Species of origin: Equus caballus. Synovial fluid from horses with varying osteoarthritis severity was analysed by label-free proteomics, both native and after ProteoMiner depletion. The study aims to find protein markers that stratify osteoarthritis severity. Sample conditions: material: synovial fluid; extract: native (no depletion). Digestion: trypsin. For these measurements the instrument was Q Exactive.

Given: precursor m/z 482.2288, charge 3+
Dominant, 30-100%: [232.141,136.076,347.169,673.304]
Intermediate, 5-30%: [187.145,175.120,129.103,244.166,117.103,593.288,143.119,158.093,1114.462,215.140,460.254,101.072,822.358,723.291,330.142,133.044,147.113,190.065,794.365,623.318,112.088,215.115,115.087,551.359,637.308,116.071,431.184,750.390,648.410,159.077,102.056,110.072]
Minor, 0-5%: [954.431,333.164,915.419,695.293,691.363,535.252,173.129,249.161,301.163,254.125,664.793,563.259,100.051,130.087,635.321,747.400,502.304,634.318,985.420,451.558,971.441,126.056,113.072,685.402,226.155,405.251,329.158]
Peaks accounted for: y1 +R at 175.12, y2 +G at 232.14, y3 +N(+0.98) at 347.17, y4 +L at 460.25, y5 +Y at 623.32, y7 +YE at 915.42, y9²⁺ +NR at 593.29, y10²⁺ +C(+57.02) at 673.30, b6 at 822.36, b7 +Y at 985.42, y1-NH3 at 158.09, y2-NH3 at 215.12, y3-H2O at 329.16, y3-NH3 at 330.14, y10-NH3²⁺ at 664.79, a6 at 794.37, internal-C(+57.02)NR at 431.18, internal-NRYE at 563.26, imm E at 102.06, imm R-NH3 at 112.09, imm C(cam) at 133.04, imm Y at 136.08
Rank 1: VC(+57.02)NRYEYLN(+0.98)GR 99%
Modifications: carbamidomethylation on C2 and deamidation on N9 | Molecular formula: C61H93N19O20S | Calculated monoisotopic mass: 1443.6565 Da | Precursor error: +5.6 ppm | Intensity explained: 57% | Bond coverage: 8 of 10 | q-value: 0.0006 | Taxon: Equus caballus | Neutral mass: 1443.665 Da | Order not shown by the fragments: N3-R4, Y5-E6